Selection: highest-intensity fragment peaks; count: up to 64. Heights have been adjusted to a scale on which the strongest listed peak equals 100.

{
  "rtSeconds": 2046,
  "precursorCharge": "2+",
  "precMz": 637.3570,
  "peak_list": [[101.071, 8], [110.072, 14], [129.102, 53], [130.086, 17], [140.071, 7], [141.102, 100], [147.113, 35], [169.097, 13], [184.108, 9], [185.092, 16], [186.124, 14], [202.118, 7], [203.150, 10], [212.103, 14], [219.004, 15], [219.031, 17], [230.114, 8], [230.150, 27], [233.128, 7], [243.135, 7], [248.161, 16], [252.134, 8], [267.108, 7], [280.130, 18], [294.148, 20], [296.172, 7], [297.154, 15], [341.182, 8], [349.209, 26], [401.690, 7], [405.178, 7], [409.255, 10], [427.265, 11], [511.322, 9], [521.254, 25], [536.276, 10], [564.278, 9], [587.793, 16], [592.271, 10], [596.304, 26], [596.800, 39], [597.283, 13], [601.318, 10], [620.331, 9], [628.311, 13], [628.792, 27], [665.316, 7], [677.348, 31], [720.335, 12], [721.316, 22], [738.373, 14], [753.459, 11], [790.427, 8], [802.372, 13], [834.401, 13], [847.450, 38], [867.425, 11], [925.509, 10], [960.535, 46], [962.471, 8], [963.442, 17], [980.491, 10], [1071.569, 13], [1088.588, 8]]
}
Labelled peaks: 147.113 [y1 +K]; 248.161 [y2 +T]; 349.209 [y3 +T]; 521.254 [y5 +GD]; 620.331 [y6 +V]; 677.348 [y7 +G]; 790.427 [y8 +I]; 847.450 [y9 +G]; 960.535 [y10 +L]; 1088.588 [y11 +Q]; 427.265 [b3 +K(+57.02)QL]; 753.459 [b7]; 925.509 [b9 +GD]; 129.102 [y1-18]; 130.086 [y1-17]; 230.150 [y2-18]; 1071.569 [y11-17]; 296.172 [b2-18]; 297.154 [b2-17]; 409.255 [b3-18]; 101.071 [Q immonium]
Candidates, best first:
1) K(+57.02)QLGIGVGDTTK, 0.50
2) (+57.02)-KQLGIGVGDTTK, 0.35
These differ only in where the modification sits.
From protein: GH08937p (ND-24, Q7JYN2); Neutral mass: 1272.699 Da

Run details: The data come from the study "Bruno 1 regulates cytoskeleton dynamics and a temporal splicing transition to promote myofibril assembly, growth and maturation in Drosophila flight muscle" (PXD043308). Species: Drosophila melanogaster. Proteolysis was carried out with trypsin. The fragmentation method was HCD, and the measurements were made on Q Exactive HF.